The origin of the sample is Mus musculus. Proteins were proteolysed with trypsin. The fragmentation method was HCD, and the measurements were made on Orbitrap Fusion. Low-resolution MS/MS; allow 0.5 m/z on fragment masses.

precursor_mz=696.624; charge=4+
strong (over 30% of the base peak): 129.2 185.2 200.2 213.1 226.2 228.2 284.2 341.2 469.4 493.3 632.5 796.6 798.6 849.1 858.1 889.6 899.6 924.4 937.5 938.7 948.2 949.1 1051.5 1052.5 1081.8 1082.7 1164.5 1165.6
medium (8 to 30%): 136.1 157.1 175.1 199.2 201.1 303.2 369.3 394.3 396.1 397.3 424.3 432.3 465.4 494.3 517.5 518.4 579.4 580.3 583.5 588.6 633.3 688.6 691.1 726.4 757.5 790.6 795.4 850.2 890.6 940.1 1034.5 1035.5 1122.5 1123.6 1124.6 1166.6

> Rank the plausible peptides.
LVAIPKPAVPTTTDEKANPNFFEQR [very strong, 99%]

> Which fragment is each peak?
y1 175.1
y2 303.2
y3 432.3
y4 579.4
y5 726.4
y7 937.5
y7++ 469.4
y8 1051.5
y9 1122.5
y13++ 798.6
y14++ 849.1
y15++ 899.6
y16++ 948.2
y16+++ 632.5
y19++ 1081.8
y21+++ 796.6
b2 213.1
b3 284.2
b4++ 199.2
b8 790.6
b9 889.6
b18++ 924.4
y1-H2O 157.1
y8-NH3 1034.5
a2 185.2
a4 369.3
y23+++ or b17-H2O++ 858.1
b9 iso1 890.6
y9 iso1 1123.6

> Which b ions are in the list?
b2, b3, b4, b8, b9 and b18.

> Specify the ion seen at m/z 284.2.
The ion b3 gives the peak at m/z 284.2; it corresponds to the first 3 residues (LVA), charge 1+.